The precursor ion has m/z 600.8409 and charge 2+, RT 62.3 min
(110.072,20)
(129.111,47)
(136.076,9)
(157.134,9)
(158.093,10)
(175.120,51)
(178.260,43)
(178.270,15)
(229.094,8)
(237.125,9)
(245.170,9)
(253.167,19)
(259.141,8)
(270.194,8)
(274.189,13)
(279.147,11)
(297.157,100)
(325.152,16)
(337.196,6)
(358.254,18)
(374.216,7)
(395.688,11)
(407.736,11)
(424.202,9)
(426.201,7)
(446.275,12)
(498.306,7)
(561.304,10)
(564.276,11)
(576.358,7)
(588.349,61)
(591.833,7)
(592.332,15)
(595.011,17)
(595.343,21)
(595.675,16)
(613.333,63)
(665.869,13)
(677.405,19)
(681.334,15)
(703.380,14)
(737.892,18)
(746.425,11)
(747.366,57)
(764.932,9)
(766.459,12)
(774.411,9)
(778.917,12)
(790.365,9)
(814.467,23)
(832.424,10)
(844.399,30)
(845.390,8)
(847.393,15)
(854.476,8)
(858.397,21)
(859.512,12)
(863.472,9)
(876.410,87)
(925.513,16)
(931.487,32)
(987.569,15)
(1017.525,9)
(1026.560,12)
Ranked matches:
* IRVEDIGAATR [0.99]
Molecular formula: C50H89N17O17
Calculated mass: 1199.6622 Da
Precursor mass error: +4.2 ppm
Bonds covered: 7 of 10
From protein: Nucleoside-diphosphate-sugar epimerase protein (RHE_CH00307, Q2KDF7)
Protein's organism: Rhizobium etli
Neutral mass: 1199.667 Da
Stretches of unproven order: I1-R2, I6-A8
Peak identities: 613.333 -> b5, 588.349 -> y6, 175.120 -> y1, 931.487 -> y9, 253.167 -> b2-NH3, 925.513 -> b9, 592.332 -> precursor-NH3²⁺, 703.380 -> y7, 1026.560 -> b10, 158.093 -> y1-NH3, 832.424 -> y8, 259.141 -> y2-NH3, 854.476 -> b8, 270.194 -> b2, 498.306 -> b4, 591.833 -> precursor-H2O²⁺

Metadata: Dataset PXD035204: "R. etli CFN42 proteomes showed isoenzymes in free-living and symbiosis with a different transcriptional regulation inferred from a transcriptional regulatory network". In terms of species, the sample is from Rhizobium etli CFN 42. Recorded for this sample: strain: CFN42; material: bacteroids from root nodules; setting: symbiosis with Phaseolus vulgaris; time: 18 days post-inoculation. Proteolysis was carried out with trypsin. Fragmentation was carried out by HCD, with LTQ as the instrument.